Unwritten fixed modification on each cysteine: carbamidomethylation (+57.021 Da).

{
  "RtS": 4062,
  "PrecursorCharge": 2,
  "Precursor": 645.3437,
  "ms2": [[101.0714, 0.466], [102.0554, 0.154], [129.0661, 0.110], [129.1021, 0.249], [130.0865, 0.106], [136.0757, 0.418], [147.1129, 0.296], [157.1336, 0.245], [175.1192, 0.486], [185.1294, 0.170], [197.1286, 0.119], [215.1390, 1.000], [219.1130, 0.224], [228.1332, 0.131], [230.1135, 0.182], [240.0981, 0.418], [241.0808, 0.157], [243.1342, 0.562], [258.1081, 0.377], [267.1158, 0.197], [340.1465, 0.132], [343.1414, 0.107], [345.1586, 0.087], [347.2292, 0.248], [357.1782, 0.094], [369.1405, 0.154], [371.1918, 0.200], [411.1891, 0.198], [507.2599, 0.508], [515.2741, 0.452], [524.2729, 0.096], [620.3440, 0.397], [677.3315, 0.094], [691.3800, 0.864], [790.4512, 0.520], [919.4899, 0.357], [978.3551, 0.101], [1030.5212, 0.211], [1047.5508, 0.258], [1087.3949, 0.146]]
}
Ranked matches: {"LEQEVALCSIK": "almost certain"}
Modified residues: only the fixed ones | Formula: C55H96N14O19S | Calculated mass: 1288.6697 Da | Error: +2.4 ppm | Share of listed intensity explained: 75% | Backbone bonds with an ion: 8 of 10 | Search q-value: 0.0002 | Organism: Chlamydomonas reinhardtii | Precursor neutral mass: 1288.673 Da | Residues whose order the peaks leave open: L1-E2, S9-I10
Assigned peaks: y1 (147.1129), y3 (347.2292), y4 (507.2599), y5 (620.3440), y6 (691.3800), y7 (790.4512), y8 (919.4899), y9 (1047.5508), b2 (243.1342), b3 (371.1918), y1-H2O (129.1021), y1-NH3 (130.0865), y9-NH3 (1030.5212), y9-H2O++ (515.2741), a2 (215.1390), internal-AL-CO (157.1336), internal-AL (185.1294), internal-EQ-CO (230.1135), internal-EQ-H2O (240.0981), internal-EQ (258.1081), internal-ALC (345.1586), internal-QEV (357.1782), immonium Q (101.0714), immonium E (102.0554)

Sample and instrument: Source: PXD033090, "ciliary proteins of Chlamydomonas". Source organism: Chlamydomonas reinhardtii. Experimental condition: strain: 21gr (CC-1690, mt+); genotype: wild type; material: cilia. Proteins were digested with trypsin. Spectra were recorded on Q Exactive HF using HCD fragmentation.